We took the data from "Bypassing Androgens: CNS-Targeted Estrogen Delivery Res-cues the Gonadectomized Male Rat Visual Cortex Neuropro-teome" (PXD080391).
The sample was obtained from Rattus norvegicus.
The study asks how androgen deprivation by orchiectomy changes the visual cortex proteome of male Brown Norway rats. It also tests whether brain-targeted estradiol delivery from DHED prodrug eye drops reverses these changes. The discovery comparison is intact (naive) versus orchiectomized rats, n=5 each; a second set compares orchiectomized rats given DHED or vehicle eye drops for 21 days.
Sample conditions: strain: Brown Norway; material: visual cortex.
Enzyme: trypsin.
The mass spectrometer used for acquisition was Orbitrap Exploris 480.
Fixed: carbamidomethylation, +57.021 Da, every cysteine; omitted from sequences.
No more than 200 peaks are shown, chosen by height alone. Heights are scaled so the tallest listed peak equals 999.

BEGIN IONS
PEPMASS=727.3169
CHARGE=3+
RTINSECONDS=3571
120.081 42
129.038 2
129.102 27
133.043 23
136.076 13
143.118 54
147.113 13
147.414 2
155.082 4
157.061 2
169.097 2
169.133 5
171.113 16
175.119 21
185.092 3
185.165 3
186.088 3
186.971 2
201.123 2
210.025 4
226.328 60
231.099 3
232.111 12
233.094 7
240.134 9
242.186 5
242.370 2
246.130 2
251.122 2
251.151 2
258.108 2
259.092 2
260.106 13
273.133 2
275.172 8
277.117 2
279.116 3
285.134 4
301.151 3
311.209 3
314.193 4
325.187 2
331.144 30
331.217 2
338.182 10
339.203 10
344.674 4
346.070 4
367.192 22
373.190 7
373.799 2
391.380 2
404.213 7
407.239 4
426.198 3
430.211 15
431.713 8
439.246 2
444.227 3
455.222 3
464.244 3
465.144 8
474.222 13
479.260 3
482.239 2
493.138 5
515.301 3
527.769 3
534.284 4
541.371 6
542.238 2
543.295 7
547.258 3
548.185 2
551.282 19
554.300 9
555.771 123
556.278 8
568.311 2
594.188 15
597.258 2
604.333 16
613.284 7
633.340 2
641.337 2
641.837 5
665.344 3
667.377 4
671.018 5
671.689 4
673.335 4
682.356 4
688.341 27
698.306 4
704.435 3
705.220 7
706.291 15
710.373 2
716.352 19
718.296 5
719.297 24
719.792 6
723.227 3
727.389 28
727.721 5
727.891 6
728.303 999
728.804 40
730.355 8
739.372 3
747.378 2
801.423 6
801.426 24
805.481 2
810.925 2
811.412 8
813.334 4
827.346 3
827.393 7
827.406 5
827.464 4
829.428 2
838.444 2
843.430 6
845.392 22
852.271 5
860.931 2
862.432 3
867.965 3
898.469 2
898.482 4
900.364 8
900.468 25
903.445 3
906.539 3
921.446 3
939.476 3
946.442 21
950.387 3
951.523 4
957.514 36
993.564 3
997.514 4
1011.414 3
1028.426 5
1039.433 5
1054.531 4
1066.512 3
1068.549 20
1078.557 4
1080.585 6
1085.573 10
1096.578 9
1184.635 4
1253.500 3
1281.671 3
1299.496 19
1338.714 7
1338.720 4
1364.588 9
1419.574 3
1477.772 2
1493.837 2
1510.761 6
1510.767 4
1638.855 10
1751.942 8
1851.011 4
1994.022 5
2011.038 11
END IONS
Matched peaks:
ion	m/z
y1	175.119
y2	338.182
y5	597.258
y6	698.306
y7	813.334
y8	900.364
y9	1028.426
b6	718.296
b9	1039.433
y9-NH3	1011.414
b8-H2O	950.387
b15-NH3²⁺	827.346
a2	273.133
C(cam) immonium	133.043
Y immonium	136.076
Proposed sequence: HYGCSLYSAIQSDTSGDYR (90%)
Error: +0.6 ppm | Share of listed intensity explained: 5% | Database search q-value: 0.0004 | Protein match: Annexin A3 (Anxa3, P14669) | Taxon: Rattus norvegicus | Observed mass: 2178.929 Da
Probably co-isolated: AVCVLKGDGPVQGVIHFEQK (3+), giving y1 147.113, b2 171.113, y2 275.172, b3 331.144, y3 404.213, b4 430.211, b5 543.295, y4 551.282, y5 688.341, y6 801.423, y8 957.514, b10 997.514, y9 1085.573, b11 1096.578, y10 1184.635, y12 1338.714, y14 1510.761, y15 1638.855, y16 1751.942, y17 1851.011, y18 2011.038